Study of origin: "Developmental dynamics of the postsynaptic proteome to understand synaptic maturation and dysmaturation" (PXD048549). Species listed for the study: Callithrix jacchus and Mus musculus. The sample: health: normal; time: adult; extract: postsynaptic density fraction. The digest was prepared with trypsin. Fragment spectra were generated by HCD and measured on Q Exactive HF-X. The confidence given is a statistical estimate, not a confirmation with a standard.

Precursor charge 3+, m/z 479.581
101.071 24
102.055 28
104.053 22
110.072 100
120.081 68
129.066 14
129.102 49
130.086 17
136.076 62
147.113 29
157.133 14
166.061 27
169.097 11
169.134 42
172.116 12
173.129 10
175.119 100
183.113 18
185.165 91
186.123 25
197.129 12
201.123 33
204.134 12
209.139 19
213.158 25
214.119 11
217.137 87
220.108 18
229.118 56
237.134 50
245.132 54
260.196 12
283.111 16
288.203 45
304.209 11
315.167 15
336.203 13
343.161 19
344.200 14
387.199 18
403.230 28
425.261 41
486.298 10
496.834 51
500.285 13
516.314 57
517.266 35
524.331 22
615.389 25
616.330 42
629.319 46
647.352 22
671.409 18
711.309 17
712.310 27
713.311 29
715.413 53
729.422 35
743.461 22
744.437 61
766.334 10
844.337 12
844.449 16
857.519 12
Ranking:
  VHVGDEEFVHLR 99%
Modifications: none
Elemental formula: C64H97N19O19
Explained intensity: 25%
Bonds covered: 7 of 11
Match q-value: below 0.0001
Fragment matches: 175.119 (y1), 288.203 (y2), 425.261 (y3), 524.331 (y4), 237.134 (b2), 336.203 (b3), 766.334 (b7), 209.139 (a2), 102.055 (Imm-E), 110.072 (Imm-H), 120.081 (Imm-F)
Probable co-eluting peptide: LDNVLLDR, charge 2, m/z 479.27; its peaks: 229.118 (b2), 343.161 (b3), 403.230 (y3), 516.314 (y4), 729.422 (y6), 844.449 (y7)